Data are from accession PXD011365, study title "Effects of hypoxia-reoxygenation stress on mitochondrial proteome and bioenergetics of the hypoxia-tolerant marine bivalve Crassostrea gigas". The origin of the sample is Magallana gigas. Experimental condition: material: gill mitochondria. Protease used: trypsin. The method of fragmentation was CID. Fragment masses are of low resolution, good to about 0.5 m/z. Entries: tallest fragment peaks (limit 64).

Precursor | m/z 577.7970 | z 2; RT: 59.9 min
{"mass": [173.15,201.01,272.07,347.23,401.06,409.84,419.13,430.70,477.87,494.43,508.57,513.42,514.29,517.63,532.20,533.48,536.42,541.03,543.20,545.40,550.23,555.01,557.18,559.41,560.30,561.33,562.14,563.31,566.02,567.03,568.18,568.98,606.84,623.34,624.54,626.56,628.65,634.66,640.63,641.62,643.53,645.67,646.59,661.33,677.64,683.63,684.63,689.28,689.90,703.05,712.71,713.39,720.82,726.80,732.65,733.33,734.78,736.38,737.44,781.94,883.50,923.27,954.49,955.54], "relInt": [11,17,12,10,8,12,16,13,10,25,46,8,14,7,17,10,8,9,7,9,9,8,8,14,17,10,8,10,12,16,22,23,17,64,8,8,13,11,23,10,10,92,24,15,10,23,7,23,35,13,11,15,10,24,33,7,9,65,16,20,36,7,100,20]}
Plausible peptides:
- TVAFIEFDGR - 50%
- TVAFLEFDGR - 50%
Precursor neutral mass: 1153.579 Da
Annotated peaks for the leading candidate: {"a2": 173.15, "b2": 201.01, "b3": 272.07, "y3": 347.23, "b4-H2O": 401.06, "b4": 419.13, "y8++": 477.87, "y4": 494.43, "b5-H2O": 514.29, "b5": 532.20, "precursor-H2O++": 568.98, "y5": 623.34, "b6": 661.33, "y6": 736.38, "y6 isotope": 737.44, "y7": 883.50, "b8": 923.27, "y8": 954.49, "y8 isotope": 955.54}